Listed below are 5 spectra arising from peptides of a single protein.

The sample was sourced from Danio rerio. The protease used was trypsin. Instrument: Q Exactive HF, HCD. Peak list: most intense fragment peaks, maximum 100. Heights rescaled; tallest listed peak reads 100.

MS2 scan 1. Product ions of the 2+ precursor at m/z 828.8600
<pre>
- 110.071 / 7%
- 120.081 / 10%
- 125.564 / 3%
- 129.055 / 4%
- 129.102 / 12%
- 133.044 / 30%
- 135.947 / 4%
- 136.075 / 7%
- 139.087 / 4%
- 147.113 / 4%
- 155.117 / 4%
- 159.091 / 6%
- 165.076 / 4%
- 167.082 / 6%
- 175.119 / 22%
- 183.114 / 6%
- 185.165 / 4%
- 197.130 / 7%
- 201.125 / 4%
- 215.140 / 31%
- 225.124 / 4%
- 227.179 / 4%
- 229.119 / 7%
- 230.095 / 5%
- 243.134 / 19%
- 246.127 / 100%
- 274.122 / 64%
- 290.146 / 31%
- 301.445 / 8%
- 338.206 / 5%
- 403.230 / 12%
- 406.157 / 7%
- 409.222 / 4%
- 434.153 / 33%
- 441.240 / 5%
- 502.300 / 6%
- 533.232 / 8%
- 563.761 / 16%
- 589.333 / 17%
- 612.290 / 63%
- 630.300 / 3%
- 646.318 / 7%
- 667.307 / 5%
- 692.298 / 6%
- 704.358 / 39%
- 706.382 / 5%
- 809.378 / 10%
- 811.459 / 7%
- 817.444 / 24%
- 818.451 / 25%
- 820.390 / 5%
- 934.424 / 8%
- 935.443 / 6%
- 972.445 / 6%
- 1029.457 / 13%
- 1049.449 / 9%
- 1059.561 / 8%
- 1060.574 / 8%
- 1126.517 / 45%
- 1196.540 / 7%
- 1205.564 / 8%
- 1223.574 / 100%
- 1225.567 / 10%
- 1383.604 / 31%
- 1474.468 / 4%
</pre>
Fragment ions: 175.12 is y1; 290.15 is y2; 533.23 is y4; 646.32 is y5; 809.38 is y6; 972.45 is y7; 1029.46 is y8; 1126.52 is y9; 563.76 is y9++; 1223.57 is y10; 612.29 is y10++; 1383.60 is y11; 692.30 is y11++; 274.12 is b2; 434.15 is b3; 1205.56 is y10-H2O; 133.04 is a1; 246.13 is a2; 406.16 is a3; 136.08 is Y immonium
Top candidate: C[Carbamidomethyl]IC[Carbamidomethyl]PPGYYLQDDR (confident, 99%)

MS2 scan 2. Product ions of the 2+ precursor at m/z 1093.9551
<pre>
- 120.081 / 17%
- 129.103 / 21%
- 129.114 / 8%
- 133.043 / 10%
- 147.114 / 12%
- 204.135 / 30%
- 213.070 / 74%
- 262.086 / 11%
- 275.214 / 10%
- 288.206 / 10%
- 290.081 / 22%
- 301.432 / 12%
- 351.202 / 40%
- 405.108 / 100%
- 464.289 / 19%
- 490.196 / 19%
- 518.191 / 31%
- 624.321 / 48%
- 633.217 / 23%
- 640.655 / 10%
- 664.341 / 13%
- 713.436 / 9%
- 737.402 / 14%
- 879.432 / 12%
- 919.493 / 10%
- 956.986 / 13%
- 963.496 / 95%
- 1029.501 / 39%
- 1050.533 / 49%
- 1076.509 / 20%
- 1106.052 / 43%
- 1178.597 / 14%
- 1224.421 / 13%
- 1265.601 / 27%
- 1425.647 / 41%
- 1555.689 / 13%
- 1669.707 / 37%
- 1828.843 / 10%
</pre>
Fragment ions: 147.11 is y1; 204.14 is y2; 351.20 is y3; 464.29 is y4; 624.32 is y5; 737.40 is y6; 963.50 is y8; 1050.53 is y9; 1178.60 is y10; 1265.60 is y11; 1425.65 is y12; 1669.71 is y14; 290.08 is b2; 405.11 is b3; 518.19 is b4; 633.22 is b5; 1224.42 is b10; 129.10 is y1-H2O; 133.04 is a1; 262.09 is a2; 490.20 is a4; 120.08 is F immonium
Top candidate: C[Carbamidomethyl]EDIDEC[Carbamidomethyl]SQSPEIC[Carbamidomethyl]IFGK (confident, 99%)

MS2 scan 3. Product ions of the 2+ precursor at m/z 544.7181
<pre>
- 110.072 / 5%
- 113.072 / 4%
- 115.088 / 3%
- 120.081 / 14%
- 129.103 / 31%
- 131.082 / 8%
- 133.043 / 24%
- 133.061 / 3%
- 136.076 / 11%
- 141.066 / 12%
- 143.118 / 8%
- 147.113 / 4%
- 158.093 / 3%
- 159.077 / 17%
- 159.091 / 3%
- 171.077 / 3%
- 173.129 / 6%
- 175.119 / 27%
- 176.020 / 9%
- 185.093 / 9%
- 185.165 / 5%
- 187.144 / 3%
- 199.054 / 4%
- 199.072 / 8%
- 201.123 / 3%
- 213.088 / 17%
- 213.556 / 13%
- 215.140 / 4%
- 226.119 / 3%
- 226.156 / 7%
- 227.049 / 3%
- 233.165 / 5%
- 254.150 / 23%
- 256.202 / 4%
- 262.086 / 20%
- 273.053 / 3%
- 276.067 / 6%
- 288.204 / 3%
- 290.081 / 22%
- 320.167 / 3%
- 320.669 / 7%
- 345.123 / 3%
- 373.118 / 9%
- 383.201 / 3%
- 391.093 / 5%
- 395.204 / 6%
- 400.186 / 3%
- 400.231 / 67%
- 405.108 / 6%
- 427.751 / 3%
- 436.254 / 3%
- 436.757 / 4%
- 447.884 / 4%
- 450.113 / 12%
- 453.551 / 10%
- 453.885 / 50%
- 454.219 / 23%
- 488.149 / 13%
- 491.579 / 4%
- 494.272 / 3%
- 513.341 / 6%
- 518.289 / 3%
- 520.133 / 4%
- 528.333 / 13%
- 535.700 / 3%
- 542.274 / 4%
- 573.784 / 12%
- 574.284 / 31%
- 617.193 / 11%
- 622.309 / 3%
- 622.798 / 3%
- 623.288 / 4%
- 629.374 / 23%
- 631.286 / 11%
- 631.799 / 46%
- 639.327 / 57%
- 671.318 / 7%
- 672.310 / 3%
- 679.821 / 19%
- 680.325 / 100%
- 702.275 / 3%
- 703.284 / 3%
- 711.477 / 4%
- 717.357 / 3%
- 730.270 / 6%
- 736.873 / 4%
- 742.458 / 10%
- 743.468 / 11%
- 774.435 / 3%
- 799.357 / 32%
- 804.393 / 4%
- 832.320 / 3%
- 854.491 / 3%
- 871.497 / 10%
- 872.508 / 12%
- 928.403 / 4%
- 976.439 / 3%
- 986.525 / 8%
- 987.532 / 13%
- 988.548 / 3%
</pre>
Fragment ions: 175.12 is y1; 395.20 is y3; 542.27 is y4; 639.33 is y5; 320.17 is y5++; 799.36 is y6; 400.19 is y6++; 928.40 is y7; 290.08 is b2; 450.11 is b3; 158.09 is y1-NH3; 133.04 is a1; 262.09 is a2; 120.08 is F immonium; 136.08 is Y immonium
Top candidate: C[Carbamidomethyl]EC[Carbamidomethyl]PFGYR (confident, 99%)

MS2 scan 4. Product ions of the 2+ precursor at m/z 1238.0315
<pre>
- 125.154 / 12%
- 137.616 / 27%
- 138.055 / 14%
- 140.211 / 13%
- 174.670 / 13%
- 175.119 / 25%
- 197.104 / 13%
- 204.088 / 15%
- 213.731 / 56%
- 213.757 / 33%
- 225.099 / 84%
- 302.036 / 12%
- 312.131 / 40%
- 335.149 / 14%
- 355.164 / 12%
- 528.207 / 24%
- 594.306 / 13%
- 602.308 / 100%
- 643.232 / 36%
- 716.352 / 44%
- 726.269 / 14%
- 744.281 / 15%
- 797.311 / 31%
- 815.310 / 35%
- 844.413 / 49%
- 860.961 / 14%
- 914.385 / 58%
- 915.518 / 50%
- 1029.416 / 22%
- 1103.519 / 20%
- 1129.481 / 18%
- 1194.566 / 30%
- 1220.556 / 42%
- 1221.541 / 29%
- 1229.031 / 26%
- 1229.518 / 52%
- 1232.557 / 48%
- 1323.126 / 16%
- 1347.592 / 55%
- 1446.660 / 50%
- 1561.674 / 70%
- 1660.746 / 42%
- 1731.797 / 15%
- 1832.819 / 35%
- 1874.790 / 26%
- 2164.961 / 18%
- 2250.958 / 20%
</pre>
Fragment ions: 175.12 is y1; 335.15 is y2; 602.31 is y5; 716.35 is y6; 844.41 is y7; 1103.52 is y9; 1232.56 is y10; 1347.59 is y11; 1446.66 is y12; 1561.67 is y13; 1660.75 is y14; 1731.80 is y15; 1832.82 is y16; 2250.96 is y20; 225.10 is b2; 312.13 is b3; 528.21 is b5; 643.23 is b6; 744.28 is b7; 815.31 is b8; 914.39 is b9; 1029.42 is b10; 726.27 is b7-H2O; 797.31 is b8-H2O; 197.10 is a2; 1229.03 is prec-H2O++; 1229.52 is prec-NH3++
Top candidate: SHSTDDTAVDVDEC[Carbamidomethyl]VQNPGIC[Carbamidomethyl]R (confident, 99%)

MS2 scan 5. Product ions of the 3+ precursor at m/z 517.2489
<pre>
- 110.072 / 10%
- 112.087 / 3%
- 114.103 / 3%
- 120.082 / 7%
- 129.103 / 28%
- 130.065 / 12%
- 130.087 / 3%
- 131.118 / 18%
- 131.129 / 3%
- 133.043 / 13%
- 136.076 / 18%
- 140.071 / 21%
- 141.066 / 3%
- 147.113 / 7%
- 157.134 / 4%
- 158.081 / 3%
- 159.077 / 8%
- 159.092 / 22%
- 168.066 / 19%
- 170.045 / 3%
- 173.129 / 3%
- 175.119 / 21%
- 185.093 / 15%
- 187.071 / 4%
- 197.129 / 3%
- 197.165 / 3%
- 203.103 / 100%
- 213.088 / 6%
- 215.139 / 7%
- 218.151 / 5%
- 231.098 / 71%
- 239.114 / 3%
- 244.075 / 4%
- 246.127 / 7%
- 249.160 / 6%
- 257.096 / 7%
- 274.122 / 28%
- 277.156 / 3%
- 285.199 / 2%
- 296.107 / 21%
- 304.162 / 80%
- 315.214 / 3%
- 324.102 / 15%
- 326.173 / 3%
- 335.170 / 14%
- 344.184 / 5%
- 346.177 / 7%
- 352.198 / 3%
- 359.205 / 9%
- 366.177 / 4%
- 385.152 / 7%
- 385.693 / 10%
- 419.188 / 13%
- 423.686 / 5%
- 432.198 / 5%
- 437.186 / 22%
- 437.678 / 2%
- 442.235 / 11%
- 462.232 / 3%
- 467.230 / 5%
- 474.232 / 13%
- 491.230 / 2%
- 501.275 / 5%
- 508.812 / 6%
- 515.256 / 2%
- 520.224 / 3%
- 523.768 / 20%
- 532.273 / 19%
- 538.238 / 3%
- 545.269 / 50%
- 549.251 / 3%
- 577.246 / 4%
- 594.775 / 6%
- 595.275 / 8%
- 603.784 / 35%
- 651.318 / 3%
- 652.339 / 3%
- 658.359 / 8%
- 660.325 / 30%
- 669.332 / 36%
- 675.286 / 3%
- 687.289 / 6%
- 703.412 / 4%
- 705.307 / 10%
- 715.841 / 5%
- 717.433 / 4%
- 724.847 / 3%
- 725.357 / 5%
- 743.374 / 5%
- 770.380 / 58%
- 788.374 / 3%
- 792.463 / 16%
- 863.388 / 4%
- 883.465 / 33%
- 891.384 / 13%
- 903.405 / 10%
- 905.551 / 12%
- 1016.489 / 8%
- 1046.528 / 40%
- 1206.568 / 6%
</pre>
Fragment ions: 175.12 is y1; 304.16 is y2; 419.19 is y3; 532.27 is y4; 669.33 is y5; 335.17 is y5++; 770.38 is y6; 385.69 is y6++; 883.47 is y7; 442.24 is y7++; 1046.53 is y8; 523.77 is y8++; 1206.57 is y9; 603.78 is y9++; 660.33 is y10++; 724.85 is y11++; 231.10 is b2; 344.18 is b3; 651.32 is y5-H2O; 594.78 is y9-H2O++; 595.28 is y9-NH3++; 715.84 is y11-H2O++; 213.09 is b2-H2O; 326.17 is b3-H2O; 203.10 is a2; 197.13 is LT-H2O internal; 215.14 is LT internal; 239.11 is TH internal; 246.13 is LC[Carbamidomethyl]-CO internal; 249.16 is YL-CO internal; 274.12 is LC[Carbamidomethyl] internal; 277.16 is YL internal; 296.11 is C[Carbamidomethyl]Y-CO internal; 324.10 is C[Carbamidomethyl]Y internal; 352.20 is LTH internal; 366.18 is HID internal; 437.19 is LC[Carbamidomethyl]Y internal; 538.24 is C[Carbamidomethyl]YLT internal; 110.07 is H immonium; 112.09 is R-NH3 immonium; 133.04 is C(cam) immonium; 136.08 is Y immonium
Top candidate: TELC[Carbamidomethyl]YLTHIDER (confident, 99%)

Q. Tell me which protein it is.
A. Fibrillin-1 (fbn1, A0AC58HW06).